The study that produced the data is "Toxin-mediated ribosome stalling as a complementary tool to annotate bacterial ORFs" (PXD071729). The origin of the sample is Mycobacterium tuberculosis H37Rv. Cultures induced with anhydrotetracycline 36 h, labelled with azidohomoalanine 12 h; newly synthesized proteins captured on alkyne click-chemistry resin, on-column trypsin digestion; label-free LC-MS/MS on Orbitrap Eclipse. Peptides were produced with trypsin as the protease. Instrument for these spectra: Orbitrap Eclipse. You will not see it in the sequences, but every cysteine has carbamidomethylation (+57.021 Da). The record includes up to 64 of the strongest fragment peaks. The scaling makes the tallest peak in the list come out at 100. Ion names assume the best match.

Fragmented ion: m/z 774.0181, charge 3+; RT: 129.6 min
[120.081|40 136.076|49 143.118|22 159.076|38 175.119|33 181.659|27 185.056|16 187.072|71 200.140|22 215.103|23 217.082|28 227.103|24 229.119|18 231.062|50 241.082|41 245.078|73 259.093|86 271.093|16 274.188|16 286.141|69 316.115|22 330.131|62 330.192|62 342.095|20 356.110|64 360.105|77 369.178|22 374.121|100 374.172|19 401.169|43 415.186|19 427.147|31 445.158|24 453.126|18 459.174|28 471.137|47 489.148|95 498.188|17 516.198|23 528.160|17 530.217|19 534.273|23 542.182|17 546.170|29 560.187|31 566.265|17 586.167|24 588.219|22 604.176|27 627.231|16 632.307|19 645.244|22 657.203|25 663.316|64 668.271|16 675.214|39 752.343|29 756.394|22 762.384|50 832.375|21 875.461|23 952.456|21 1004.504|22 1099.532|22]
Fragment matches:
y5	566.265
y6 +W	752.343
y8 +SL	952.456
y9 +F	1099.532
y11 2+ +PE	663.316
b7	832.375
b6-NH3	668.271
imm F	120.081
imm Y	136.076
ID: QPCDALFYPEFSLWCGTTK
Probability correct: 0.90
Modifications: only the fixed ones
Intensity explained: 13%
Organism: Mycobacterium tuberculosis
Precursor neutral mass: 2319.032 Da
Order not fixed by the main ion series: Q1-F7, P9-E10, S12-L13, C15-K19